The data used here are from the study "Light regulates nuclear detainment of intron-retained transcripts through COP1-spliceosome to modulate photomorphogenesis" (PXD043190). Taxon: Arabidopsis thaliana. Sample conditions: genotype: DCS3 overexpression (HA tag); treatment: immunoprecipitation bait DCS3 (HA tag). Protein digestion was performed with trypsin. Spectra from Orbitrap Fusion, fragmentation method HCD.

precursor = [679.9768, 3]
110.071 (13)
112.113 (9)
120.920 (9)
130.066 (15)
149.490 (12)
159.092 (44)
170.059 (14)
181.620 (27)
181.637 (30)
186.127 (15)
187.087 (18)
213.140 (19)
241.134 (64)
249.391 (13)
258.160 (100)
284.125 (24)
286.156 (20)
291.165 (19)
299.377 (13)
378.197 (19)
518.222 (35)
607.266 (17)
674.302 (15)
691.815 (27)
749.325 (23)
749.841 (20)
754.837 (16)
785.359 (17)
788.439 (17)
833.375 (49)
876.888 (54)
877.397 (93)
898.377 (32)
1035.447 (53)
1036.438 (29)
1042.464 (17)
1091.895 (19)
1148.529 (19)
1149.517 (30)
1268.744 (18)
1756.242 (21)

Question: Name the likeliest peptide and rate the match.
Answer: WVSPADAYLHDEEFSGSK (prob. 99%)

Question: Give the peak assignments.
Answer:
- y3, 291.165
- y4, 378.197
- y8, 898.377
- y9, 1035.447
- y9++, 518.222
- y10, 1148.529
- y12++, 691.815
- y13++, 749.325
- y15++, 833.375
- y16++, 876.888
- b2, 286.156
- a2, 258.160
- precursor-NH3+++, 674.302
- PAD internal, 284.125
- imm. H, 110.071
- imm. W, 159.092
- y16++ iso1, 877.397